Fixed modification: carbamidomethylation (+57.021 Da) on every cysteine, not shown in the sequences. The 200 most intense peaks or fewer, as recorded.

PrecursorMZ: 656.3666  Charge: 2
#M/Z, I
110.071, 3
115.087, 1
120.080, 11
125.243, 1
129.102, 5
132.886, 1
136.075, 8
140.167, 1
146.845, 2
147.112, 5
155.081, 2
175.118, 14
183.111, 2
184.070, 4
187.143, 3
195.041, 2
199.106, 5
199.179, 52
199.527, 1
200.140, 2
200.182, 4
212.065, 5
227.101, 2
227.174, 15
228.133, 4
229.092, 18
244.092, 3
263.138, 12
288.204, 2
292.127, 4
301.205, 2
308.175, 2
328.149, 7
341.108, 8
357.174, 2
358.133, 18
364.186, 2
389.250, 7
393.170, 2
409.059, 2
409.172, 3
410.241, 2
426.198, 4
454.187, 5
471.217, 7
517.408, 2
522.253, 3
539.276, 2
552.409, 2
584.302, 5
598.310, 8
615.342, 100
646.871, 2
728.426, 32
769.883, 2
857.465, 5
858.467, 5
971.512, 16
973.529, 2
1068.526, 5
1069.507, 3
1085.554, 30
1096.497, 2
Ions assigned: 175.118 is y1 | 288.204 is y2 | 389.250 is y3 | 615.342 is y5 | 308.175 is y5++ | 728.426 is y6 | 857.465 is y7 | 971.512 is y8 | 1085.554 is y9 | 227.174 is b2 | 584.302 is b5 | 598.310 is y5-NH3 | 1068.526 is y9-NH3 | 199.179 is a2 | 199.106 is internal PE-CO | 200.140 is internal IN-CO | 227.101 is internal PE | 228.133 is internal IN | 229.092 is internal NN | 244.092 is internal NE | 328.149 is internal PET | 357.174 is internal NEI | 358.133 is internal NNE | 471.217 is internal INNE | 200.182 is a2 iso1 | 858.467 is y7 iso1
Top candidate: IINNEIPETLR
Est. probability: 99%
Next best: none close
Chemical formula: C57H98N16O19; Error: -0.6 ppm; Matched intensity: 75%; Bonds covered: 8 of 10; Precursor neutral mass: 1310.719 Da

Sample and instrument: Cleaved with trypsin. Which instrument? Q Exactive. Fragment m/z values are singly charged equivalents where a charge could be assigned, and as recorded otherwise.